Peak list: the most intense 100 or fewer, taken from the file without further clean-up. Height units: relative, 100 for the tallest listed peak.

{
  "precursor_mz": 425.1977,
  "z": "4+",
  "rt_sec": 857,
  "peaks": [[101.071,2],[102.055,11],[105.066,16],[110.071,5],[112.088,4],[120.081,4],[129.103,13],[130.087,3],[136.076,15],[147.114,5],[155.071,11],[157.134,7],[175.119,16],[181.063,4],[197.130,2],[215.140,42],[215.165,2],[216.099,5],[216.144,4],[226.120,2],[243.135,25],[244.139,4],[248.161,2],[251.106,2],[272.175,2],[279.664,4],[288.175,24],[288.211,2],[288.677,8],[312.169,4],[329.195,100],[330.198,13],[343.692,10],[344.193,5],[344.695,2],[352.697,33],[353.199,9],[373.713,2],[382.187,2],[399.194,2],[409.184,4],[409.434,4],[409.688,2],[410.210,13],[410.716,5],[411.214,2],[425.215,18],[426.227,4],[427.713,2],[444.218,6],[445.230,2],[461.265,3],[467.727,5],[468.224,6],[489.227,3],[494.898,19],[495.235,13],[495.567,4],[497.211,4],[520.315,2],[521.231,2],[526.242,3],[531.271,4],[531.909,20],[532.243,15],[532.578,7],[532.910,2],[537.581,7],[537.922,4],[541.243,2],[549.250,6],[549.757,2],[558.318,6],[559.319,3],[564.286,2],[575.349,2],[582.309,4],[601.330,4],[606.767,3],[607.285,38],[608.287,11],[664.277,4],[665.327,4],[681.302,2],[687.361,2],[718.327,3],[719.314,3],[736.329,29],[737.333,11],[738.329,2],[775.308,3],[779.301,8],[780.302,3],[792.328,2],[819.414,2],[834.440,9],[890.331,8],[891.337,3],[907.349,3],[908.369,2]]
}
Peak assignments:
| m/z | ion |
|---|---|
| 175.119 | y1 |
| 575.349 | y4 |
| 288.175 | y4 2+ |
| 352.697 | y5 2+ |
| 819.414 | y6 |
| 410.210 | y6 2+ |
| 467.727 | y7 2+ |
| 549.250 | y8 2+ |
| 606.767 | y9 2+ |
| 494.898 | y11 3+ |
| 537.581 | y12 3+ |
| 216.099 | b2 |
| 461.265 | y3-NH3 |
| 558.318 | y4-NH3 |
| 279.664 | y4-NH3 2+ |
| 687.361 | y5-NH3 |
| 343.692 | y5-H2O 2+ |
| 101.071 | immonium Q |
| 102.055 | immonium E |
| 112.088 | immonium R-NH3 |
| 120.081 | immonium F |
| 136.076 | immonium Y |
| 288.677 | y4 2+ M+1 |
| 344.193 | y5-H2O 2+ M+1 |
| 344.695 | y5-H2O 2+ M+2 |
| 353.199 | y5 2+ M+1 |
| 468.224 | y7 2+ M+1 |
| 495.235 | y11 3+ M+1 |
| 495.567 | y11 3+ M+2 |
| 549.757 | y8 2+ M+1 |
| 559.319 | y4-NH3 M+1 |
Candidate peptides: {"SQNRDYDDEPFRR": "very high"}
Modifications: none
Molecular formula: C70H104N24O26
Mass error: +3.7 ppm
Intensity explained: 31%
Backbone bonds with an ion: 9 of 12
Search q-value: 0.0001
Taxon: Saccharomyces cerevisiae
Measured neutral mass: 1696.762 Da

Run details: Species sampled: Saccharomyces cerevisiae. Conditions of this sample: material: mitochondria; genotype: fmp40 deletion; method: Orbitrap Exploris 480, DDA positive mode. For digestion, trypsin was used. Fragmentation mode: HCD.